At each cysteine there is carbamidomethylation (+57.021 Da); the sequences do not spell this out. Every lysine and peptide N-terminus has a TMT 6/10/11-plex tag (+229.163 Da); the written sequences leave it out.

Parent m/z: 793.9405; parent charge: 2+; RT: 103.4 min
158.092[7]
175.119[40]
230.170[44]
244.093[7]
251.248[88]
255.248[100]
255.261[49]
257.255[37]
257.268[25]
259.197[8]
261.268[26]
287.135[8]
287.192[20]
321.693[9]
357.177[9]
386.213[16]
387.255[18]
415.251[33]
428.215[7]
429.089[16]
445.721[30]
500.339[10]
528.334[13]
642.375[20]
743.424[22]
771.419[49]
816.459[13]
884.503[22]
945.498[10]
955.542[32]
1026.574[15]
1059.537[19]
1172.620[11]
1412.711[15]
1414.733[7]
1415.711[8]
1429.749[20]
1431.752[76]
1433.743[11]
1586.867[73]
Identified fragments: {"158.092": "y1-NH3", "175.119": "y1", "230.170": "intact tag", "259.197": "a1", "287.135": "y2-NH3", "287.192": "b1", "357.177": "internal LNE", "387.255": "a2", "415.251": "b2", "428.215": "internal NELA", "500.339": "a3", "528.334": "b3", "642.375": "b4", "743.424": "a5", "771.419": "b5", "816.459": "y8", "884.503": "b6", "945.498": "y9", "955.542": "b7", "1026.574": "b8", "1059.537": "y10", "1172.620": "y11", "1586.867": "parent"}
Ranking: {"GQLNELAAVSAER": 0.99}
Mods: only the fixed ones; Monoisotopic mass: 1585.8627 Da; Error: +2.4 ppm; Source protein: Uncharacterized protein (A0A3Q2CF87); Organism: Cyprinodon variegatus; Measured neutral mass: 1585.866 Da

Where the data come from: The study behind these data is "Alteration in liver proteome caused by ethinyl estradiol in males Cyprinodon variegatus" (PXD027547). The sample originates from Cyprinodon variegatus. The sample: run type: fraction series; material: liver; sex: male; TMT mix: 5 ethinyl estradiol 100 ng/L pools and 5 solvent control (DMSO) pools; time: 7 days exposure. The sample was digested using trypsin. Tandem mass spectra were obtained on LTQ Orbitrap Elite.